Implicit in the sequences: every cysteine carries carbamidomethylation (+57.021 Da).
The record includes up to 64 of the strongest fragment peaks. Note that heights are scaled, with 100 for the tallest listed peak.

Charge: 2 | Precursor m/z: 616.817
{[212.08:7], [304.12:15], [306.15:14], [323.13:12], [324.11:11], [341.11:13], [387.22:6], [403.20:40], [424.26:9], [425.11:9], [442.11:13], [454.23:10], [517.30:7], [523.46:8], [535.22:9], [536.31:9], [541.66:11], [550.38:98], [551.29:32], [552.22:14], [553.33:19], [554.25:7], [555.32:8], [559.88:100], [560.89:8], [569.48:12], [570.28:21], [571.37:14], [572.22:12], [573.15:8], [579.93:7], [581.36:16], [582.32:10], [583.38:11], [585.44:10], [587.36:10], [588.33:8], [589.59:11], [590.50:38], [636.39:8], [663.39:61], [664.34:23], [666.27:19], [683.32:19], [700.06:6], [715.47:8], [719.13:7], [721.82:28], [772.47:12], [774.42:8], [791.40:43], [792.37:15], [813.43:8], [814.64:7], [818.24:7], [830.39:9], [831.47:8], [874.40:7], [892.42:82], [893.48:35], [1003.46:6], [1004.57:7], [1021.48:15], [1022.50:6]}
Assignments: y2 304.12, y3 403.20, y4 550.38, y5 663.39, y6 791.40, y7 892.42, y8 1021.48, y9^2+ 559.88, b2 212.08, b3 341.11, b4 442.11, b5 570.28, b6 683.32, b7 830.39, y6-NH3 774.42, y6-H2O^2+ 387.22, y7-H2O 874.40, y8-H2O 1003.46, y8-NH3 1004.57, b3-H2O 323.13, b4-NH3 425.11, b6-NH3 666.27, b7-NH3 813.43, y4 iso1 551.29, y5 iso1 664.34, y6 iso1 792.37, y7 iso1 893.48, y8 iso1 1022.50
Likeliest peptide: NPETQLFVER
Confidence: 0.99
Competing matches: none close
Mods: none | Chemical formula: C54H85N15O18 | Explained intensity: 65% | Cleavages seen: 8 of 9 | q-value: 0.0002 | Source protein: Eukaryotic translation initiation factor 5 (TCDM_04053, V5DIM8) | Protein positions: 108-117 | Precursor neutral mass: 1231.619 Da

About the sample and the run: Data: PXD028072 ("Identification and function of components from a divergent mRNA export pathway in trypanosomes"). Organism: Trypanosoma cruzi Dm28c. Conditions of this sample: strain: Dm28c; genotype: wild type. Cleaved with trypsin. These spectra were measured on LTQ Orbitrap XL ETD. MS2 resolution: low (0.5 m/z tolerance).